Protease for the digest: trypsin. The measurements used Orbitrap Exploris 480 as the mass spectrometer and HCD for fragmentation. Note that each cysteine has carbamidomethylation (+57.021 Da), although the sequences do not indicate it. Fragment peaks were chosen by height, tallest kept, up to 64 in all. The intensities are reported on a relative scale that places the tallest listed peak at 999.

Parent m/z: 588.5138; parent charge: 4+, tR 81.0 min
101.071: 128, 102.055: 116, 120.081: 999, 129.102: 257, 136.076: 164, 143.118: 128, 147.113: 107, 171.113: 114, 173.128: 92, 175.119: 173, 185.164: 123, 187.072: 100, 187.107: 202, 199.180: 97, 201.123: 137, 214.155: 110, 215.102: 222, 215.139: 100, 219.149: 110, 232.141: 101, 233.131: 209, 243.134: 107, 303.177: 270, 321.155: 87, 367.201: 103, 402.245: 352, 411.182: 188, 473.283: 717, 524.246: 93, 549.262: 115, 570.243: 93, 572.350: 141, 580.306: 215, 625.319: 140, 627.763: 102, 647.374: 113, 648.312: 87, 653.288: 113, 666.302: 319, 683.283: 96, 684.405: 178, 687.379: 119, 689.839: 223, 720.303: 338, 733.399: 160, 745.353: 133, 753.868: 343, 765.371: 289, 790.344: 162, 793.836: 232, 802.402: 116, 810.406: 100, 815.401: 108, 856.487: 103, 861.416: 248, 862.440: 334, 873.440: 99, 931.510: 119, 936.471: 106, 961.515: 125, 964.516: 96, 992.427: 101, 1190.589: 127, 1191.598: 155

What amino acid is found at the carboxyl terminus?
Arginine (R)

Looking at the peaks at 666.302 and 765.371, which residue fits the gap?
Between the peaks lies a gap of 99.069, matching valine (V), for which the residue mass is 99.068.

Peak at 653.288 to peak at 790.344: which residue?
The peaks are 137.056 apart, matching histidine (H) with residue mass 137.059.

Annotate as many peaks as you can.
175.12: y1 +R
232.14: y2 +G
524.25: y4 +EY
653.29: y5 +E
790.34: y6 +H
992.43: y8 +MA
570.24: y9^2+ +F
627.76: y10^2+ +D
720.30: y12^2+ +GQ
793.84: y13^2+ +F
411.18: b3 +LHC
666.30: b6 +PSA
765.37: b7 +V
549.26: b10^2+ +FGQ
683.28: y11-NH3^2+
101.07: Q immonium
102.06: E immonium
120.08: F immonium
136.08: Y immonium

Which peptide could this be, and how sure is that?
LHCPSAVFGQDFMAHEEYGR - near certain, 99%
Probably mixed in: IKELYLEADDVAVAGR [z=3] - y3 303.18, y4 402.25, y5 473.28, y6 572.35, b5 647.37, y7 687.38, y8 802.40, y9 873.44, b10 1190.59